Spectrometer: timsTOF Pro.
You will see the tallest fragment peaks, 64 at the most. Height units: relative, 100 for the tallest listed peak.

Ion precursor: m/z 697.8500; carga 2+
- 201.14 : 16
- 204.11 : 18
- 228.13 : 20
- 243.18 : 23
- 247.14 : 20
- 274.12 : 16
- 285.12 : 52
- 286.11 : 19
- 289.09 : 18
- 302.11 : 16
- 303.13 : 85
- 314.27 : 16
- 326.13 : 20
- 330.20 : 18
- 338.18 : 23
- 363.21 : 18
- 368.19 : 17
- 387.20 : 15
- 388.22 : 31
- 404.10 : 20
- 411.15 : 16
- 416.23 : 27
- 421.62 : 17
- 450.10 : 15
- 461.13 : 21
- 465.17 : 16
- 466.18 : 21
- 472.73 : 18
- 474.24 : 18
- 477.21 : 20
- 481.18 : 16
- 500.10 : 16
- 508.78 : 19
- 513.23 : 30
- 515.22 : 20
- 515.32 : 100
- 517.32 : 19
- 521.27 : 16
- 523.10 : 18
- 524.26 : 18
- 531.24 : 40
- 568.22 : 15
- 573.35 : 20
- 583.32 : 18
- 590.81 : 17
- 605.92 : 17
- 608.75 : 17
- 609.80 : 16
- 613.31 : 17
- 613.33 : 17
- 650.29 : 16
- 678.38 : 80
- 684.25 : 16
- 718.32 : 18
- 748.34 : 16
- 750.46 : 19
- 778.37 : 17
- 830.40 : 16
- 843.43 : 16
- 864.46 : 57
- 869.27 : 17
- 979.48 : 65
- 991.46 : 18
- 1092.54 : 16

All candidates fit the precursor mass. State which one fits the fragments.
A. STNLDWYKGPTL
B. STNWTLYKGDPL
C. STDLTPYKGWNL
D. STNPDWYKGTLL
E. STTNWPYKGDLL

Best fit: A
Number of matched b and y ions: 7 for A, 1 for B, 1 for C, 2 for D and 0 for E.

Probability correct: 99%
Peak assignments: 515.32 -> y5, 303.13 -> b3, 678.38 -> y6, 979.48 -> y8, 864.46 -> y7, 285.12 -> b3-H2O, 531.24 -> b5, 513.23 -> b5-H2O, 330.20 -> y3, 991.46 -> b8-NH3, 465.17 -> internal DWY